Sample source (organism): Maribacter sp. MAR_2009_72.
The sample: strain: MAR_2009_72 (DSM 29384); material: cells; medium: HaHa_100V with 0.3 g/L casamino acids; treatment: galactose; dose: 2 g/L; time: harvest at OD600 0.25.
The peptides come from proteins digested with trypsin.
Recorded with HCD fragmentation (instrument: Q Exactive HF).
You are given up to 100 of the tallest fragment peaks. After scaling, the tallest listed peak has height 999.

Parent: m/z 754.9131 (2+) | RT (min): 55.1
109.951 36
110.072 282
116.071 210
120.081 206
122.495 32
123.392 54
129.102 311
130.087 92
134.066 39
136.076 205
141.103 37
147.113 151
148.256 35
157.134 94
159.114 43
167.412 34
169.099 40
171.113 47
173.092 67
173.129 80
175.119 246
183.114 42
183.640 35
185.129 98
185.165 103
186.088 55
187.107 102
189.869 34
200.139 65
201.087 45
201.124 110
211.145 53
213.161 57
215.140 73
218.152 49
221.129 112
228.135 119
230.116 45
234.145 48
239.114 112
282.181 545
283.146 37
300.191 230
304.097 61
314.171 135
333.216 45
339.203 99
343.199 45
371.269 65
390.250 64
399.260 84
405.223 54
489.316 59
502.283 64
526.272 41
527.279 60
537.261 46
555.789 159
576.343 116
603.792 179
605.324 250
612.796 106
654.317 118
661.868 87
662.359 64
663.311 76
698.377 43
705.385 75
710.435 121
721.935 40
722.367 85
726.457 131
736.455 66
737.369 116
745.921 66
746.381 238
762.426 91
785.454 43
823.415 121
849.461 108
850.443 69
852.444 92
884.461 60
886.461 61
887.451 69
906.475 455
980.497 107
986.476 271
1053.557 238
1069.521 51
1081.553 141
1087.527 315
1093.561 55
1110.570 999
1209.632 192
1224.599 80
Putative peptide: VSLVGFGSWSVSKR (firm, 99%)
Modifications: none; Chemical formula: C69H109N19O19; Theoretical neutral mass: 1507.8147 Da; Mass error: -2.0 ppm; Bonds covered: 12 of 13; Residues whose order the peaks leave open: S12-K13
Explained peaks: 120.081 (Imm-F); 159.114 (a2); 169.099 (b2-H2O); 173.129 (int. SL-CO); 175.119 (y1); 183.114 (int. SL-H2O); 185.165 (int. LV-CO); 187.107 (b2); 201.124 (int. SL); 213.161 (int. LV); 282.181 (b3-H2O); 300.191 (b3); 371.269 (a4); 390.250 (y3); 399.260 (b4); 489.316 (y4); 527.279 (y9^2+); 555.789 (y10^2+); 576.343 (y5); 605.324 (y11^2+); 661.868 (y12^2+); 705.385 (y13^2+); 745.921 (parent-H2O^2+); 762.426 (y6); 849.461 (y7); 906.475 (y8); 1053.557 (y9); 1093.561 (y10-NH3); 1110.570 (y10); 1209.632 (y11)